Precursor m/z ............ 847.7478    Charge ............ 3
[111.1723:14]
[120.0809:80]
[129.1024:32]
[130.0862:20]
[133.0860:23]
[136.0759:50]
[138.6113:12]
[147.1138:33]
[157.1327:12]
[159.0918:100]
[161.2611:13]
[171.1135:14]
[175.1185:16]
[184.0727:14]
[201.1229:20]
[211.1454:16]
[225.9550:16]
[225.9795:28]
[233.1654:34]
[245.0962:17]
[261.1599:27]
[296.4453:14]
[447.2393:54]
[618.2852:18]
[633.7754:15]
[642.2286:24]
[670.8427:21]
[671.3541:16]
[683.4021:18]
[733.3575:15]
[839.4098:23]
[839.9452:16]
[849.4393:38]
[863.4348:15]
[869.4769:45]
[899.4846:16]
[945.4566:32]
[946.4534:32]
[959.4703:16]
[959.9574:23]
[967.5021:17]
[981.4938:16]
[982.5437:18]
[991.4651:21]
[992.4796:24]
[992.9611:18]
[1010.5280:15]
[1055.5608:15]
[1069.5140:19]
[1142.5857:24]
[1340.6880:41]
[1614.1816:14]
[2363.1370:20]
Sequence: LFWLPM(+15.99)SYM(+15.99)PTC(+57.02)IADYIFLK 90%
Theoretical neutral mass: 2540.2194 Da; Error: +0.9 ppm; Explained intensity: 52%; Cleavages seen: 9 of 19; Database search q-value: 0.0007; Protein: Dehydrogenase/reductase 9 (DHRS9, A0A2U9AVC4); Residues: 290-309; Taxon: Scophthalmus maximus; Order not fixed by the main ion series: L1-F2, P5-M9, P10-T11, A14-D15, Y16-L19
Fragment matches: imm F 120.08, y_1-H2O 129.10, y_1-NH3 130.09, imm Y 136.08, y_1 147.11, imm W 159.09, int LP 211.15, a_2 233.17, int PM(+15.99) 245.10, b_2 261.16, b_3 447.24, int PM(+15.99)SYM(+15.99) 642.23, y_11²⁺ 670.84, y_5 683.40, y_7 869.48, y_8 982.54, y_16²⁺ 991.47, y_9 1142.59, y_11 1340.69

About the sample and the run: Sample origin: Scophthalmus maximus. Conditions of this sample: material: liver lipid droplets; time: 48 hours post-injection; treatment: PBS injection (control). Protein digestion was performed with trypsin. The instrument was Q Exactive HF, and the fragmentation method was HCD.